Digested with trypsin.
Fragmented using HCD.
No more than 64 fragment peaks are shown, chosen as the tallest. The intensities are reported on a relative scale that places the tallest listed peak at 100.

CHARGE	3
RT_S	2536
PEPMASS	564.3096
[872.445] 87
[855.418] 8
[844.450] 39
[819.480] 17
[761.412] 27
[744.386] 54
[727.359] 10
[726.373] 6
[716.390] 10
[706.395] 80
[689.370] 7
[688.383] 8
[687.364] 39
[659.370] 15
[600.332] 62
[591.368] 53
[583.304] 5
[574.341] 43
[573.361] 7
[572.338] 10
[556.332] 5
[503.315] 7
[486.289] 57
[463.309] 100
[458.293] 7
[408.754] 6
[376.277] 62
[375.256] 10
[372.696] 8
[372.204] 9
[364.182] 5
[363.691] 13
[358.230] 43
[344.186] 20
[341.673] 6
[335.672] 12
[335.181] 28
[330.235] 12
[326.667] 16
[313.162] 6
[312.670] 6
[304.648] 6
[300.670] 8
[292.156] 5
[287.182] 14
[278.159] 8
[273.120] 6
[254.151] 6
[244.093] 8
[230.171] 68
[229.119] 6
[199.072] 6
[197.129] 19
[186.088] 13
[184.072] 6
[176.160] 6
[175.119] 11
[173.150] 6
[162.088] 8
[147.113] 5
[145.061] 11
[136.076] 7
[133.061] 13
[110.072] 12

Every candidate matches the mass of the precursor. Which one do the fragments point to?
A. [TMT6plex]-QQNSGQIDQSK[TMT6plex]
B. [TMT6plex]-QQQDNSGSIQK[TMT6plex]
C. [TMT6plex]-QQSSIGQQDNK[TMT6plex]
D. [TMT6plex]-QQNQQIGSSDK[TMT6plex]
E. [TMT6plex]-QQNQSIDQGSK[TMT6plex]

Select A ([TMT6plex]-QQNSGQIDQSK[TMT6plex]).

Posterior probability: 99%
Ion assignments: SG internal = 145.061, GQ internal = 186.088, ID internal = 229.119, whole tag = 230.171, DQ internal = 244.093, SGQ internal = 273.120, y(3)-H2O++ = 287.182, a(1) = 330.235, b(1) = 358.230, y(1) = 376.277, a(2) = 458.293, y(2) = 463.309, b(2) = 486.289, a(3) = 572.338, y(3)-H2O = 573.361, y(3)-NH3 = 574.341, b(3)-NH3 = 583.304, y(3) = 591.368, b(3) = 600.332, a(4) = 659.370, b(4) = 687.364, y(4)-H2O = 688.383, y(4)-NH3 = 689.370, y(4) = 706.395, a(5) = 716.390, b(5)-H2O = 726.373, b(5)-NH3 = 727.359, b(5) = 744.386, y(5) = 819.480, a(6) = 844.450, b(6)-NH3 = 855.418, b(6) = 872.445